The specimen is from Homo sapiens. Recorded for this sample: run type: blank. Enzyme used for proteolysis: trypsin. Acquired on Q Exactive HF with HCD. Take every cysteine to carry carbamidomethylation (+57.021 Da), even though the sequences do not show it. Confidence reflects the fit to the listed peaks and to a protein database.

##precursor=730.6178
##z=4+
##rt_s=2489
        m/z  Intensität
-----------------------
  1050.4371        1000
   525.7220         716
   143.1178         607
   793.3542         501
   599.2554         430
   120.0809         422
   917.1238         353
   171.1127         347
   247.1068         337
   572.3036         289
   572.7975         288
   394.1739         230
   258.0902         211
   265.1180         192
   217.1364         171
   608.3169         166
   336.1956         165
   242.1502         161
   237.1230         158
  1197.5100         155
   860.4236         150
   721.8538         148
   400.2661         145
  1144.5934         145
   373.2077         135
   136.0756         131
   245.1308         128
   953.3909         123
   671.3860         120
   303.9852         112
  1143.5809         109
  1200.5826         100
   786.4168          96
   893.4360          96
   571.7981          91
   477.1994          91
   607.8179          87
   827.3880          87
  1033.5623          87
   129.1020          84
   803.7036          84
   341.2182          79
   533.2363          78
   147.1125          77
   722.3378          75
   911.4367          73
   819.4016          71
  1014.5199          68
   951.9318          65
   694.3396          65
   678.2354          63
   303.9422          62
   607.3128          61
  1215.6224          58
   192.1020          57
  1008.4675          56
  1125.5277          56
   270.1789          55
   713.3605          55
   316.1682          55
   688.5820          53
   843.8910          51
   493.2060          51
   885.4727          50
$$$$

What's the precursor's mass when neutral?
It comes to 2918.442 Da, via (m/z − 1.00728) × 4.

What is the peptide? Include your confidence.
AVAVVAHQQLSEGEHYWEVDVGDKPR (99%)

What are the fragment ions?
136.0756 Y immonium
143.1178 a2+
171.1127 b2+
242.1502 b3+
270.1789 internal VAV
336.1956 y6++
341.2182 b4+
400.2661 y3+
608.3169 b12-H2O++
671.3860 y6+
786.4168 y7+
803.7036 y20+++
827.3880 y21+++
843.8910 y14++
860.4236 b16++
885.4727 y8+
893.4360 y23+++
917.1238 y24+++
951.9318 y16++
1008.4675 y17++
1014.5199 y9+
1200.5826 y10+
Looks chimeric with: YTFPCPYCPEK, charge 2, m/z 731.32; its peaks: y1+ 147.1125, b2+ 265.1180, y3+ 373.2077, y4+ 533.2363, y6+ 793.3542, y8+ 1050.4371, y9+ 1197.5100